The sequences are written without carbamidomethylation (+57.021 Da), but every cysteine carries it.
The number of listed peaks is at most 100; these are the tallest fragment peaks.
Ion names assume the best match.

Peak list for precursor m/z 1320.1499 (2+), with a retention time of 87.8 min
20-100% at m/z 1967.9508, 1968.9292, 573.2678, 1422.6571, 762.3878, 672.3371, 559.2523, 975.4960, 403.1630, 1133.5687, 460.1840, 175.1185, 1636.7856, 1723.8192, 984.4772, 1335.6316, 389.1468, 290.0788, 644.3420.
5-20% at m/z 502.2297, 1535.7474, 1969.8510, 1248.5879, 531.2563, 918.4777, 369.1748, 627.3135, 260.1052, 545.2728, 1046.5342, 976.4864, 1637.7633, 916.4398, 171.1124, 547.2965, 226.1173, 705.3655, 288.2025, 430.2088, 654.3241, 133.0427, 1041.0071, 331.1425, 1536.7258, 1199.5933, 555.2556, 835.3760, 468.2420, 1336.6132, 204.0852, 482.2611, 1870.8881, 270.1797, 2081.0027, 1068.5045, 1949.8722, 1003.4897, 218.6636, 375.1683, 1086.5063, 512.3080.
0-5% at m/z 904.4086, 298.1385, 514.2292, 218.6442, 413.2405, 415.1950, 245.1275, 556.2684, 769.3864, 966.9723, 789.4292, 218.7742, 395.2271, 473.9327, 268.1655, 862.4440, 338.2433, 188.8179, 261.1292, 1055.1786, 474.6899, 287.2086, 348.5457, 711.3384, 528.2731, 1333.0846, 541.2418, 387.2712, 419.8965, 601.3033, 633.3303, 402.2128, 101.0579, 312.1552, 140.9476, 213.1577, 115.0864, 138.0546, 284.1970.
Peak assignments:
mz,ion
175.1185,y1
288.2025,y2
387.2712,y3
547.2965,y4
705.3655,y6
762.3878,y7
918.4777,y9
975.4960,y10
1046.5342,y11
1133.5687,y12
1248.5879,y13
1335.6316,y14
1422.6571,y15
1535.7474,y16
1636.7856,y17
1723.8192,y18
1870.8881,y19
1967.9508,y20
984.4772,y20++
2081.0027,y21
1041.0071,y21++
171.1124,b2
270.1797,b3
430.2088,b4
559.2523,b5
672.3371,b6
769.3864,b7
916.4398,b8
1003.4897,b9
541.2418,b5-H2O
654.3241,b6-H2O
1086.5063,b10-H2O
1199.5933,b11-H2O
402.2128,a4
531.2563,a5
644.3420,a6
213.1577,internal VL
245.1275,internal PF
260.1052,internal VC
290.0788,internal CE
331.1425,internal AVC
389.1468,internal VCE
403.1630,internal CEL
460.1840,internal AVCE
502.2297,internal VCEL
133.0427,imm(C(cam))
Shortlist:
* VAVCELPFSTISSDSAGGVGGTCVLR (confidence 0.99)
Chemical formula: C111H183N31O39S2
Mass error: +4.6 ppm
Matched intensity: 67%
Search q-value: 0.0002

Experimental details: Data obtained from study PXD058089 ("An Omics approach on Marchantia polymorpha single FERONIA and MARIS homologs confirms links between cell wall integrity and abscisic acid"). The biological material was derived from Marchantia polymorpha. Protease for the digest: trypsin. Precursors were fragmented using HCD; instrument: Q Exactive Plus.